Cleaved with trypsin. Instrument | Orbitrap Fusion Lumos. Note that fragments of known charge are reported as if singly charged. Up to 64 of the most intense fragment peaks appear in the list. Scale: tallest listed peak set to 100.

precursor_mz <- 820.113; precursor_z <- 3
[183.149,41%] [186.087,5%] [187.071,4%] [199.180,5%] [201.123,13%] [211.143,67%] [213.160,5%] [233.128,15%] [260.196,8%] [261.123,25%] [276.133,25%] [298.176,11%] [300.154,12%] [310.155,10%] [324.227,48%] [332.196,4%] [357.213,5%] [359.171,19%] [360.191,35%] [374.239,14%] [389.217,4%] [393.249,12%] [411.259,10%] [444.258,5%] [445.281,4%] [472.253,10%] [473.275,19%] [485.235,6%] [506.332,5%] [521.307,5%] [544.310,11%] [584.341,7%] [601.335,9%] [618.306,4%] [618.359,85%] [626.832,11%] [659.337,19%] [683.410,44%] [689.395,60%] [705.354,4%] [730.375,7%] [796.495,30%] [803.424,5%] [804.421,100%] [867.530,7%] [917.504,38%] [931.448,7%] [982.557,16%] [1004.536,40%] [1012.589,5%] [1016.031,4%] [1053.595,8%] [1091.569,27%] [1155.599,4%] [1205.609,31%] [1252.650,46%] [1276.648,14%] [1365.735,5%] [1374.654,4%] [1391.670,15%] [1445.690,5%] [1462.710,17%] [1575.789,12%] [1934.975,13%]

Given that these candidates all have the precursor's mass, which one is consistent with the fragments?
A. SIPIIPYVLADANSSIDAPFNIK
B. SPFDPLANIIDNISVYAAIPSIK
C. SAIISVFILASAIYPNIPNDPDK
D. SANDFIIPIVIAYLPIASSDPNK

A
Tally of matched b and y ions: 18 for A, 1 for B, 0 for C and 0 for D.

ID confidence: 99%
Ions assigned: internal-IP-CO = 183.15, internal-AN = 186.09, internal-AD = 187.07, b2 = 201.12, internal-IP = 211.14, internal-VL = 213.16, internal-PY-CO = 233.13, y2 = 260.20, internal-PY = 261.12, b3 = 298.18, internal-LAD = 300.15, internal-IPI = 324.23, y3-NH3 = 357.21, internal-PFN = 359.17, internal-PYV = 360.19, y3 = 374.24, b4-H2O = 393.25, b4 = 411.26, internal-PFNI = 472.25, internal-IPYV = 473.28, b5-H2O = 506.33, y4 = 521.31, internal-PYVLA = 544.31, internal-PIIPY = 584.34, y5-NH3 = 601.34, y5 = 618.36, internal-PYVLAD = 659.34, internal-PIIPYV = 683.41, y6 = 689.40, y7 = 804.42, y8 = 917.50, y9 = 1004.54, y10 = 1091.57, y11 = 1205.61, y12 = 1276.65, y13-NH3 = 1374.65, y13 = 1391.67, y14-NH3 = 1445.69, y14 = 1462.71, y15 = 1575.79, y18 = 1934.98